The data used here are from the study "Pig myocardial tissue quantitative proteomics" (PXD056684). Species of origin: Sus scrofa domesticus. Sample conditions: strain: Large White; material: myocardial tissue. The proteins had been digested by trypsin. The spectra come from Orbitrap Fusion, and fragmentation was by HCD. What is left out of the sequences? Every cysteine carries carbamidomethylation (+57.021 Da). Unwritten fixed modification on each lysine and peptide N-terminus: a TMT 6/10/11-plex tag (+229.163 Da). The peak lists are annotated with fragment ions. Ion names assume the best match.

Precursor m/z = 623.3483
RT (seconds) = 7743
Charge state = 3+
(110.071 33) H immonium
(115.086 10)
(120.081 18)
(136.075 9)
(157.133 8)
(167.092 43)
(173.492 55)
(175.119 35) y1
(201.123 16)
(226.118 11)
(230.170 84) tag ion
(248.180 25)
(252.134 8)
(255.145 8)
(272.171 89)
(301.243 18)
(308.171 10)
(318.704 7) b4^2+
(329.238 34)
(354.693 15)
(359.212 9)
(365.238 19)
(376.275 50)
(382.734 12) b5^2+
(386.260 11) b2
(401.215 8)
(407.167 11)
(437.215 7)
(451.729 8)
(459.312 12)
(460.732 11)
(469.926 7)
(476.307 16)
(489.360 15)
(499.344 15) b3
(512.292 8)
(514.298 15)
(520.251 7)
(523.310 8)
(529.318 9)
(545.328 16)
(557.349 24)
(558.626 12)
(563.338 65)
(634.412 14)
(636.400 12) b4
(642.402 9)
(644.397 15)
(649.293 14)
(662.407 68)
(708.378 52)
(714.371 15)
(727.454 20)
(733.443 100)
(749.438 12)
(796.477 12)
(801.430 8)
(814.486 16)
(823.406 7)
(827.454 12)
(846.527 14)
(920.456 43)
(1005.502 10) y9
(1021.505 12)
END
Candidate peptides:
1. GVLHQVMALDSEALR (90%)
Theoretical neutral mass: 1867.0189 Da
Mass error: +2.3 ppm
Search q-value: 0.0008
Order not shown by the fragments: G1-V2, M7-L14